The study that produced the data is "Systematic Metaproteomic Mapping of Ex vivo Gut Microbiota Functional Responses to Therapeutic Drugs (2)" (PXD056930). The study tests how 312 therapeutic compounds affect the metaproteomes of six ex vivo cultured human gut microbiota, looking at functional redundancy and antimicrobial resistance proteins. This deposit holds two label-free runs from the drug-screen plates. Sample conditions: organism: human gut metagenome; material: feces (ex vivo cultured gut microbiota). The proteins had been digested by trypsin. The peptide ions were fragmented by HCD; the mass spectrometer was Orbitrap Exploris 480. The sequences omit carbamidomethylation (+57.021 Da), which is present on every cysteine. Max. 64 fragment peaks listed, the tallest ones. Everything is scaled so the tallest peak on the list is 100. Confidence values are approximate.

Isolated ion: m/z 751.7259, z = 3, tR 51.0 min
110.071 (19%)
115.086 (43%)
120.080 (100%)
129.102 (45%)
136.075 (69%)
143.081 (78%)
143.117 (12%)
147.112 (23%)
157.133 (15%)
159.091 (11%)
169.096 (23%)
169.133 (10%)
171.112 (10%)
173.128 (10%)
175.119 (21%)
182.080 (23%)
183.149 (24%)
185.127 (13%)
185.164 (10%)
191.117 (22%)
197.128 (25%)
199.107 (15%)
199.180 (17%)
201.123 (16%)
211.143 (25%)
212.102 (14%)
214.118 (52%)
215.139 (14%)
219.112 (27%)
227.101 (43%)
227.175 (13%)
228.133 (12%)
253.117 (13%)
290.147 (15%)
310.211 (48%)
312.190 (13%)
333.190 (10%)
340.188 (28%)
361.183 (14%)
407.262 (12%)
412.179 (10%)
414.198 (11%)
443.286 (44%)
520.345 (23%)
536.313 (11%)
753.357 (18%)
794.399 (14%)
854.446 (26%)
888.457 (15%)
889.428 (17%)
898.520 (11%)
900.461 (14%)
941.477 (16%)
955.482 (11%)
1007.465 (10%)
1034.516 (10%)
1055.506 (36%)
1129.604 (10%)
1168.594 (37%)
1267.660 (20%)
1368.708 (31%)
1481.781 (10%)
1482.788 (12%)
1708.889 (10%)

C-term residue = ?
Lysine, K.

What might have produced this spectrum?
AAAFANPELTVLNFEEGKGFK (0.99)

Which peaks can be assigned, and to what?
147.11,y1
536.31,y5
794.40,y7
941.48,y8
1055.51,y9
1168.59,y10
1267.66,y11
1368.71,y12
1481.78,y13
854.45,y15++
143.08,b2
214.12,b3
361.18,b4
129.10,y1-H2O
333.19,y3-H2O
115.09,a2
290.15,internal AAF
340.19,internal PEL
412.18,internal ANPE
120.08,immonium F
1482.79,y13 13C

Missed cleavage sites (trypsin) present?
Yes: after K18 (1 in all).

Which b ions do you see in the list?
b2, b3 and b4.

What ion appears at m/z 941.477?
m/z 941.477 is due to y8, that is, the last 8 residues (FEEGKGFK), charge 1+.